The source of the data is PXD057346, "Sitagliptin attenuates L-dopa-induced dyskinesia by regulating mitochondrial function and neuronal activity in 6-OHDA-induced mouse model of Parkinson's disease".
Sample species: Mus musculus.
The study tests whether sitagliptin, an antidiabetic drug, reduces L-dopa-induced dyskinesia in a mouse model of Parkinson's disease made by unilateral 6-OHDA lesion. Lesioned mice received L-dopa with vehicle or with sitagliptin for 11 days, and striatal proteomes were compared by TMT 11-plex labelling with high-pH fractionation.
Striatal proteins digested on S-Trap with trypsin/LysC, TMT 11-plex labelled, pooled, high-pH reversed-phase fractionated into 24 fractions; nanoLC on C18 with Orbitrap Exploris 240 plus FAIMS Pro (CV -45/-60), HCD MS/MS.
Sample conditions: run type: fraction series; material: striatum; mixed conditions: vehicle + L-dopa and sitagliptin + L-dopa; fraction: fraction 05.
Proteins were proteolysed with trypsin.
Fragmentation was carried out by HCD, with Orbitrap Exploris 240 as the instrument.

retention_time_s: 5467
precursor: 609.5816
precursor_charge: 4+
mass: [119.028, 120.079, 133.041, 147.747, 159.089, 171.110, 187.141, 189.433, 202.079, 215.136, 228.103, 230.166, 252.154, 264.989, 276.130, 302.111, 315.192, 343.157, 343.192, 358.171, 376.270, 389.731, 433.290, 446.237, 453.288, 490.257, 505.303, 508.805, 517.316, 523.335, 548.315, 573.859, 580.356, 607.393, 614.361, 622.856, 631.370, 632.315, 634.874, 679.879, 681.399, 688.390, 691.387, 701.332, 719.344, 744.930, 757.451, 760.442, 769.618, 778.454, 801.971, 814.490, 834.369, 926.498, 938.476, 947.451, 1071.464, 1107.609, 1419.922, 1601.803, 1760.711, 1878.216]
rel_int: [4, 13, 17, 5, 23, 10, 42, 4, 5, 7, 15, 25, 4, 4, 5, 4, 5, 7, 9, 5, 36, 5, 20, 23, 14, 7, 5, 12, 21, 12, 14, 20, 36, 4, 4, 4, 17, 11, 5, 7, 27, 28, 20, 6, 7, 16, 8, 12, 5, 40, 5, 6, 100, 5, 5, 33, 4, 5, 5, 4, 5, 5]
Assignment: [TMT6plex]-SEWSDLLNDLQK[TMT6plex]DGK[TMT6plex]
Match probability: 99%
Runners-up: none close
Calculated monoisotopic mass: 2434.3312 Da | Precursor error: -13.9 ppm | Share of listed intensity explained: 53% | Backbone bonds with an ion: 13 of 14 | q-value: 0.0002 | Protein match: ATP-dependent 6-phosphofructokinase, muscle type (Pfkm, P47857) | Measured neutral mass: 2434.297 Da | Stretches of unproven order: S1-E2
Peak identities: imm. W = 159.089, intact tag = 230.166, int(LND) = 343.157, y1 = 376.270, y2 = 433.290, b2 = 446.237, y4(2+) = 453.288, y5-NH3(2+) = 508.805, y5(2+) = 517.316, y3 = 548.315, y6(2+) = 573.859, y7-NH3(2+) = 622.856, y7(2+) = 631.370, b3 = 632.315, y8-NH3(2+) = 679.879, y8(2+) = 688.390, b4-H2O = 701.332, b4 = 719.344, y9(2+) = 744.930, b5 = 834.369, b6 = 947.451